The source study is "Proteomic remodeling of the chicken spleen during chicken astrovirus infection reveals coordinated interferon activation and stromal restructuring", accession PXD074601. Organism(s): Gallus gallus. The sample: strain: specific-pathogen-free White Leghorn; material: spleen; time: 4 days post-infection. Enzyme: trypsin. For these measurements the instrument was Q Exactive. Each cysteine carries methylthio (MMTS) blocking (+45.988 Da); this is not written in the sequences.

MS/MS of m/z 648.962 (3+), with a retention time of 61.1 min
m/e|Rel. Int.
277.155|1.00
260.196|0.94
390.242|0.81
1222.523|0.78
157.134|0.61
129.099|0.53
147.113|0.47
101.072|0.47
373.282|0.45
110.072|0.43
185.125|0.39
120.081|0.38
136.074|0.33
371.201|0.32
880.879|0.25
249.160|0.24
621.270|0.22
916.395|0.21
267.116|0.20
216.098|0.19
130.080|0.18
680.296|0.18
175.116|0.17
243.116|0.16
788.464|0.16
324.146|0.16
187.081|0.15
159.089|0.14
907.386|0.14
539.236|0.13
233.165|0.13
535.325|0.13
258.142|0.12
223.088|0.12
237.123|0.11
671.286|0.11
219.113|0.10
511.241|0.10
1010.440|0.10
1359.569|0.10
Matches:
1. LASQWHPDNFQSEEEK (90%)
PTMs: none
Elemental formula: C85H121N23O30
Theoretical neutral mass: 1943.8650 Da
Explained intensity: 41%
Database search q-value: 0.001
Organism: Gallus gallus
Measured neutral mass: 1943.864 Da
Order taken from the database: S3-W5, P7-D8, N9-Q11, S12-E15
Annotation:
y1	147.113
y5	621.270
y8	1010.440
y10	1222.523
y11	1359.569
y11²⁺	680.296
y14²⁺	880.879
y15²⁺	916.395
y2-H2O	258.142
y11-H2O²⁺	671.286
y15-H2O²⁺	907.386
a2	157.134
SQWH internal	539.236
Q immonium	101.072
H immonium	110.072
F immonium	120.081
W immonium	159.089